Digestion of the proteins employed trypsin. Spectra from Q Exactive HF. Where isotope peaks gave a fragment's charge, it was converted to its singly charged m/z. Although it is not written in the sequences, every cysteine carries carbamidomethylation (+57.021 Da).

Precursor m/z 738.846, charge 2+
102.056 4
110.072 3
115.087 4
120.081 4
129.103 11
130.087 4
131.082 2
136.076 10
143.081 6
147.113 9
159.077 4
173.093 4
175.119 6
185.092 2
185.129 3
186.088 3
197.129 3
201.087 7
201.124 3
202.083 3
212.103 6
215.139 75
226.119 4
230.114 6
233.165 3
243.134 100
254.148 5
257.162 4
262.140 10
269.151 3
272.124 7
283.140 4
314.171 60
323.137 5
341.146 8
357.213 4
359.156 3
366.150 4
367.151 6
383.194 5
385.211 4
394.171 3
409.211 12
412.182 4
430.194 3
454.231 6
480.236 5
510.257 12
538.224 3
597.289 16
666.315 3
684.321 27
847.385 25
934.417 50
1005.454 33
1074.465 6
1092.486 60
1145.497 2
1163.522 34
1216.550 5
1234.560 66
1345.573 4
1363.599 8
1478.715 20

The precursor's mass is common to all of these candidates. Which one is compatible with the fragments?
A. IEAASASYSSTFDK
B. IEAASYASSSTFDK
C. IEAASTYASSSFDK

IEAASASYSSTFDK, labeled A.

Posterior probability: 99%
Peak labels:
243.134: b2
215.139: a2
1234.560: y12
314.171: b3
1092.486: y10
934.417: y8
1163.522: y11
1005.454: y9
684.321: y6
847.385: y7
597.289: y5
409.211: y3
510.257: y4
129.103: y1-H2O
262.140: y2
136.076: immonium Y
147.113: y1
1363.599: y13
201.087: int EA
272.124: int EAA
230.114: int AAS
454.231: b5-H2O
143.081: int AA
212.103: int AAS-H2O
1216.550: y12-H2O
115.087: int AA-CO
159.077: int AS
385.211: b4
102.056: immonium E
173.093: int EA-CO
120.081: immonium F
357.213: a4
130.087: y1-NH3
666.315: y6-H2O
359.156: int EAAS
131.082: int AS-CO